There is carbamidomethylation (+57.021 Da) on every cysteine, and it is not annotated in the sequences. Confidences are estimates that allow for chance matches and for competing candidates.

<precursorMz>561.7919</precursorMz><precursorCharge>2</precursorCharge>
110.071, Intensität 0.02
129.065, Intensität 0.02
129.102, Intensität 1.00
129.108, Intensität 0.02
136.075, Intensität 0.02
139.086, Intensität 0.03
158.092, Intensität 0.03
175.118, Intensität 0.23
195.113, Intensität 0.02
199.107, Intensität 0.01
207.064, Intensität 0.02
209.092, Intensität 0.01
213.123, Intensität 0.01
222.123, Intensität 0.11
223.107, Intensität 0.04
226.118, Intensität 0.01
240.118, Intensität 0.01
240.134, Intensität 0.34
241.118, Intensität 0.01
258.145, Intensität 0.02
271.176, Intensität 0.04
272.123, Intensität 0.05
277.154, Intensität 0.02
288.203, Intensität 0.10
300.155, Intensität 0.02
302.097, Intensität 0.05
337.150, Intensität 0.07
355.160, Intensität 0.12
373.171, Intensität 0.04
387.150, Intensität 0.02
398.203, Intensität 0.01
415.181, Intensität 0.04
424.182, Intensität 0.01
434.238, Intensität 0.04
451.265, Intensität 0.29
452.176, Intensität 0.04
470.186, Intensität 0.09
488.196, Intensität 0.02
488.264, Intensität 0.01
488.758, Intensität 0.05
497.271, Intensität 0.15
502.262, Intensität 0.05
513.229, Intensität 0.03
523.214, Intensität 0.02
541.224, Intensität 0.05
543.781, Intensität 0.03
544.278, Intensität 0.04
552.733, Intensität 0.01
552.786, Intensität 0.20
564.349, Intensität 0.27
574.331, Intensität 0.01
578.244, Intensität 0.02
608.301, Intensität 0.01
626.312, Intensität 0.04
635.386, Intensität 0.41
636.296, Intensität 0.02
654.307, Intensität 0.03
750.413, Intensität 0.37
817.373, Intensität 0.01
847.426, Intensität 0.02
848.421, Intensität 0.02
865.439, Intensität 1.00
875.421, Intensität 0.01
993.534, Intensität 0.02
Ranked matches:
#1 EKDDALYLR 99%
Modified residues: none
Precursor mass error: -2.2 ppm
Bond coverage: 8 of 8
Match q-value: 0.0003
Fragment assignments: y1 +R = 175.118; y2 +L = 288.203; y3 +Y = 451.265; y4 +L = 564.349; y5 +A = 635.386; y6 +D = 750.413; y7 +D = 865.439; y8 +K = 993.534; y8^2+ = 497.271; b2 +EK = 258.145; b3 +D = 373.171; b4 +D = 488.196; y1-NH3 = 158.092; y2-NH3 = 271.176; y3-NH3 = 434.238; y7-H2O = 847.426; y7-NH3 = 848.421; y8-H2O^2+ = 488.264; y8-NH3^2+ = 488.758; b2-H2O = 240.134; b2-NH3 = 241.118; b3-H2O = 355.160; b4-H2O = 470.186; b5-H2O = 541.224; b6-H2O = 654.307; b7-H2O = 817.373; prec-H2O^2+ = 552.786; LY internal = 277.154; DAL internal = 300.155; DDA internal = 302.097; DDAL internal = 415.181; immonium Y = 136.075

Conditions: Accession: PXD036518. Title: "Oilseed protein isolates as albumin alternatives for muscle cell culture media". Sample conditions: organism: Brassica napus; material: rapeseed protein isolate; extract: alkaline extraction, acid precipitation, soluble at pH 7.2, ultrafiltration 3 kDa. Protease used: trypsin. Precursors were fragmented using HCD; instrument: Orbitrap Exploris 480.